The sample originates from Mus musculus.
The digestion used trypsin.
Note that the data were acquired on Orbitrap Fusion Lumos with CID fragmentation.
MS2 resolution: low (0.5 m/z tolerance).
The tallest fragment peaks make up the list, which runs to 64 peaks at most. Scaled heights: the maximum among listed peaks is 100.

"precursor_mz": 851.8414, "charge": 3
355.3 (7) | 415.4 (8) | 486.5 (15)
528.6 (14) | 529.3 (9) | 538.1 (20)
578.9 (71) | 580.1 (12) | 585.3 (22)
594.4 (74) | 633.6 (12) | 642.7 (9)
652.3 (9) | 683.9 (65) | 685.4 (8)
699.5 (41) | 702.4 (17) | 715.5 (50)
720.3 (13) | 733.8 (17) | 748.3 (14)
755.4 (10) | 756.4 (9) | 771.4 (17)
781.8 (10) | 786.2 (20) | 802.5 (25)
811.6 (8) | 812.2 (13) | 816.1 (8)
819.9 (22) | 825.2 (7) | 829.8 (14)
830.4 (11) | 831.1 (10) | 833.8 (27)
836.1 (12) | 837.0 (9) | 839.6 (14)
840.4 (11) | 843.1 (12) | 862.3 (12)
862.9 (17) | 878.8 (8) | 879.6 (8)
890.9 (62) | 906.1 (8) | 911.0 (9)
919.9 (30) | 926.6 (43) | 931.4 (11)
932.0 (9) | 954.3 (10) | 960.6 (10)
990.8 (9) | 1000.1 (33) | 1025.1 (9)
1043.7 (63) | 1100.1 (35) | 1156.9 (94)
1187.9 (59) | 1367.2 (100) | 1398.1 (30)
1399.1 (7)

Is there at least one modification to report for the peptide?
Yes. What should be reported: a TMT 6/10/11-plex tag on K9 and a TMT 6/10/11-plex tag on K19.

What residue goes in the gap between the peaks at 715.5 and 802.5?
With a residue mass of 87.0, serine (S) matches the gap of 87.0.

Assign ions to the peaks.
- 715.5: y4
- 802.5: y5
- 578.9: y8^2+
- 1367.2: y10
- 683.9: y10^2+
- 862.9: y11^2+
- 890.9: y12^2+
- 926.6: y13^2+
- 1000.1: y14^2+
- 1043.7: y15^2+
- 1100.1: y16^2+
- 355.3: b3
- 702.4: b6
- 1187.9: b9
- 594.4: b9^2+
- 1398.1: b11
- 699.5: b11^2+
- 748.3: b12^2+
- 812.2: b13^2+
- 685.4: b6-NH3
- 1156.9: y8 or y17^2+
- 1399.1: b11 M+1

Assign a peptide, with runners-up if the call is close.
IQILSFAGK[+229.1629]PLPQESPIEK[+229.1629] (99%)

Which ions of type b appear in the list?
b3, b6, b9, b11, b12 and b13.